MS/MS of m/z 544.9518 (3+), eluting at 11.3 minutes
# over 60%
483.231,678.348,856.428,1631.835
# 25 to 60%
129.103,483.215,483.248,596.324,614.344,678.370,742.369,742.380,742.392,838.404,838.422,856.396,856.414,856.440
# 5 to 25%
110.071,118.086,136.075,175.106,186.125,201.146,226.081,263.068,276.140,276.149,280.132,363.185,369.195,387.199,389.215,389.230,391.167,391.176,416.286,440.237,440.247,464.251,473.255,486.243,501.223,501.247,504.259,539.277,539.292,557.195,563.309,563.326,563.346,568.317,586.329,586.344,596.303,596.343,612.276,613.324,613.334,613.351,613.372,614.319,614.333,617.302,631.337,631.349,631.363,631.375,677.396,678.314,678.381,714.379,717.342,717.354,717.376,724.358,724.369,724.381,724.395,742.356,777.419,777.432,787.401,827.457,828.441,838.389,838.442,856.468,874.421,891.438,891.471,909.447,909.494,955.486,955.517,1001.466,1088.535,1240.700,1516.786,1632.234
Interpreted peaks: 118.086: y1 +V, 175.106: y2 +G, 416.286: y4 +KI, 563.326: y5 +M[Oxidation], 678.348: y6 +D, 777.419: y7 +V, 389.215: y7++, 891.471: y8 +N, 387.199: b3 +ETR, 501.247: b4 +N, 614.319: b5 +L, 742.380: b6 +Q, 856.428: b7 +N, 955.486: b8 +V, 827.457: y8-CH4SO, 874.421: y8-NH3, 955.517: y9-CH4SO, 369.195: b3-H2O, 483.231: b4-H2O, 596.324: b5-H2O, 724.369: b6-H2O, 363.185: b6-NH3++, 838.422: b7-H2O, 586.329: a5, 539.277: p-NH3+++, 391.167: internal DM[Oxidation]K
First choice: ETRNLQNVDM[Oxidation]KIGV
Reliability: high, 99%
Elemental formula: C67H117N21O24S; Theoretical neutral mass: 1631.8301 Da; Mass error: +2.1 ppm; Intensity explained: 34%; Cleavages seen: 10 of 13; Source protein: CD44 antigen (CD44, P16070); Position in protein: 729-742; Precursor neutral mass: 1631.834 Da; Stretches of unproven order: E1-R3, K11-I12

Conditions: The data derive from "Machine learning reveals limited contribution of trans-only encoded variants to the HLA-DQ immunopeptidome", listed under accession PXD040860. Source organism: Homo sapiens. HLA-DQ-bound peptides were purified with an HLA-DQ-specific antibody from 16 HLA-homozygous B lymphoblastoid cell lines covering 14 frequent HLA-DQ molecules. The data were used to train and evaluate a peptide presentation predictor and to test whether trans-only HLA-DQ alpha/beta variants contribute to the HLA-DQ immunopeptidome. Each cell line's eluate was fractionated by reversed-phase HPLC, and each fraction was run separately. Sample conditions: run type: fraction series; strain: IHW09090; material: HLA-homozygous B lymphoblastoid cells; medium: RPMI with 15% fetal bovine serum and sodium pyruvate; extract: HLA-DQ-bound peptides (SPVL3 antibody affinity eluate); fraction: RP-HPLC fraction 20. Peptides analyzed as is, no protease digest. Mass spectrometer used: TripleTOF 5600.